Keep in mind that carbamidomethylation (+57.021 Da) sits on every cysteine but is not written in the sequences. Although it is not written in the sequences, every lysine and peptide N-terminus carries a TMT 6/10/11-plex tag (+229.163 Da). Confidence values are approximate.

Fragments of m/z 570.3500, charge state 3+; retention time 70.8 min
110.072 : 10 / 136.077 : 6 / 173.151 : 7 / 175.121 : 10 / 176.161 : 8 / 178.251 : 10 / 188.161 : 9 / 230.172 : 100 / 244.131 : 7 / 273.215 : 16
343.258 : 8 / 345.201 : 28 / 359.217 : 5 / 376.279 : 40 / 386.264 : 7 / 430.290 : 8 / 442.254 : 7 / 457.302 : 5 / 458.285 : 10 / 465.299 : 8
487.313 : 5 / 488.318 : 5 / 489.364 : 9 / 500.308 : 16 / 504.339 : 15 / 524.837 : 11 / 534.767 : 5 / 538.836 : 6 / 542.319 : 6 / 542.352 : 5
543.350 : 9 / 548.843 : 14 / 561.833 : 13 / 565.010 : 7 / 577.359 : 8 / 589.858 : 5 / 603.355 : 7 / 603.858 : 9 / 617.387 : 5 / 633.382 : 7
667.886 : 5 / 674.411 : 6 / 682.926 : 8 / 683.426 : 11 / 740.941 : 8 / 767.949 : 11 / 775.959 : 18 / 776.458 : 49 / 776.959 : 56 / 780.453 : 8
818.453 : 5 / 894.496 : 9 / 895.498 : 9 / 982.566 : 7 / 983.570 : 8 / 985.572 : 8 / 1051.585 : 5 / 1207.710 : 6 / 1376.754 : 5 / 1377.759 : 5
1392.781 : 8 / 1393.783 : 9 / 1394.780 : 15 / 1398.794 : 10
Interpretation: DIKNFEQK
Confidence in the match: firm
Molecular formula: C69[13C]12H132N15[15N]3O21
Precursor error: +9.0 ppm
Explained intensity: 38%
Bonds covered: 7 of 7
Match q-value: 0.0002
Organism: Desulfitobacterium hafniense
Assigned peaks: y1 (376.279), y2 (504.339), y3 (633.382), y4 (780.453), y5 (894.496), y7++ (682.926), b1 (345.201), b2 (458.285), b4++ (465.299), b5++ (538.836), b6++ (603.355), y2-NH3 (487.313), y7-NH3++ (674.411), a2 (430.290), intact tag (230.172), b6++ isotope (603.858), y7++ isotope (683.426), y5 isotope (895.498)

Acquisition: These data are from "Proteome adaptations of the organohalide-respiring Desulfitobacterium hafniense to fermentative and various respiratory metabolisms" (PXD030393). In terms of species, the sample is from Desulfitobacterium hafniense DCB-2. Conditions of this sample: strain: DCB-2; material: cells; extract: OFF-Gel peptide fraction; fraction: 07. Cleaved with trypsin. The fragmentation method was HCD, and the measurements were made on Orbitrap Fusion Lumos.